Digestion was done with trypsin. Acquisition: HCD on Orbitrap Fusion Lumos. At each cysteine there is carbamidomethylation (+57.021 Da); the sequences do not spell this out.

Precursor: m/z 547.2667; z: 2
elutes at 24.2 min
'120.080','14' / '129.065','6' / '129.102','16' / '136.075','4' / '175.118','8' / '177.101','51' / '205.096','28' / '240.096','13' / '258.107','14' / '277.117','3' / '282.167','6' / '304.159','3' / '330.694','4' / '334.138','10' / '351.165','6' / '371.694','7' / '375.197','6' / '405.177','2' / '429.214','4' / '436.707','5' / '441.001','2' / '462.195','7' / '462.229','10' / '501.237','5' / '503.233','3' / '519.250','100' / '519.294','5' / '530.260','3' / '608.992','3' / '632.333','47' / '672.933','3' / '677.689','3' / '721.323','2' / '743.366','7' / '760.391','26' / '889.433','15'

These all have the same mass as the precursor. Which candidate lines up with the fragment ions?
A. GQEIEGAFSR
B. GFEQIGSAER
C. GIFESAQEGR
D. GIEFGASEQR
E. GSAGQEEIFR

B, namely GFEQIGSAER.

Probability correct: 99%
Identified fragments:
120.080 → Imm-F
175.118 → y1+
177.101 → a2+
205.096 → b2+
240.096 → EQ-H2O internal
258.107 → EQ internal
277.117 → FE internal
304.159 → y2+
334.138 → b3+
371.694 → y7-H2O++
375.197 → y3+
405.177 → FEQ internal
436.707 → y8-NH3++
462.195 → b4+
462.229 → y4+
501.237 → y5-H2O+
519.250 → y5+
632.333 → y6+
743.366 → y7-NH3+
760.391 → y7+
889.433 → y8+